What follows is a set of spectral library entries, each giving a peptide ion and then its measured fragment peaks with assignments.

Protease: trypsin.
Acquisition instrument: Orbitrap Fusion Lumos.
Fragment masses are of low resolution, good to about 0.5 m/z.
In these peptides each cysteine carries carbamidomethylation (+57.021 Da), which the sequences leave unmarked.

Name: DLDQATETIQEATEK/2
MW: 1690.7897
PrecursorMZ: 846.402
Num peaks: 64
201.16 16 a2
229.19 12 b2
244.12 10
315.19 5
344.19 14 b3
361.24 8
367.24 6
377.22 10 y3
398.38 5
430.24 8 y4-H2O
448.27 10 y4
455.24 6 b4-NH3
472.21 11 b4
496.29 5
498.25 12
515.36 6 a5
525.30 6 b5-H2O
526.33 11 b5-NH3
543.30 15 b5
555.33 6
577.37 16 y5
582.39 6
601.53 6
609.28 7
626.46 9 b6-H2O
657.38 7
666.12 9 y12-H2O(2+)
684.46 5
687.39 13 y6-H2O
688.36 7
705.45 31 y6
721.37 6
723.51 7 y13-H2O(2+)
749.25 13
751.43 6
755.37 14 b7-H2O
773.41 8 b7
777.55 5
782.49 6
802.49 7
818.46 27 y7
828.49 11
837.78 7
839.34 6
856.48 6 b8-H2O
865.53 5
901.54 6 y8-H2O
919.52 44 y8
935.35 5
968.58 7
1030.56 12 y9-H2O
1037.52 11
1048.59 50 y9
1092.58 7
1109.63 6
1131.58 12 y10-H2O
1149.64 100 y10
1202.69 17 y11-H2O
1220.72 68 y11
1324.80 5
1331.79 10 y12-NH3
1348.75 8 y12
1445.83 7 y13-H2O
1463.85 12 y13
Reliability: 99%

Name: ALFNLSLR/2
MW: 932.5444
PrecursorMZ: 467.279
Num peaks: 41
157.14 18 a2 or y1-H2O
175.14 2 y1
185.11 7 b2
233.23 2
244.32 1
261.08 2
262.15 6
288.18 2 y2
329.10 1
358.20 2 y3-NH3
366.55 3
375.30 18 y3
399.17 1
401.23 2
423.47 1
429.38 2
431.59 2
436.54 2
439.16 1
444.49 3
445.54 1
446.40 1
449.13 3
449.85 4
453.25 2
458.14 1
459.11 2
484.82 1
485.71 2
488.38 19 y4
498.37 1
584.37 1
585.41 7 y5-NH3
602.37 46 y5
613.34 2
614.48 1
732.49 7 y6-NH3
749.47 100 y6
760.50 4
862.50 2 y7
873.63 1
Reliability: 99%

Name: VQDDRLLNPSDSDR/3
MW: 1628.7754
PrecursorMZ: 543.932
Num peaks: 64
175.12 3 y1
205.09 5
211.18 3 b2-NH3
228.16 6 b2
276.16 4
338.77 20 y6(2+)
350.42 3
355.69 2
364.42 3
371.73 3
377.17 8 y3
378.41 4
387.29 3
407.02 9
420.91 4 b7(2+)
428.45 2
469.44 4
477.98 4 b8(2+)
492.24 9 y4
499.11 4
499.93 2
504.14 2
505.21 7
532.72 4
534.57 3
538.11 4
579.31 14 y5
587.06 7 y10(2+)
611.37 3
613.34 6
615.44 4
628.38 2
636.06 2
644.53 21 y11(2+)
658.36 3 y6-H2O
676.37 45 y6
685.42 3
693.37 10
702.10 100 y12(2+)
724.48 3
727.43 18 b6
741.31 4
742.48 7
748.96 4
757.50 43
766.07 48 y13(2+)
773.44 2
785.44 4
790.36 10 y7
799.48 2
801.37 5
813.48 18
838.49 3
840.48 15 b7
852.48 3
855.51 4
856.48 9
870.55 3
884.49 15
926.59 2
937.59 2
954.55 26 b8
1026.61 4
1228.67 3
Reliability: 99%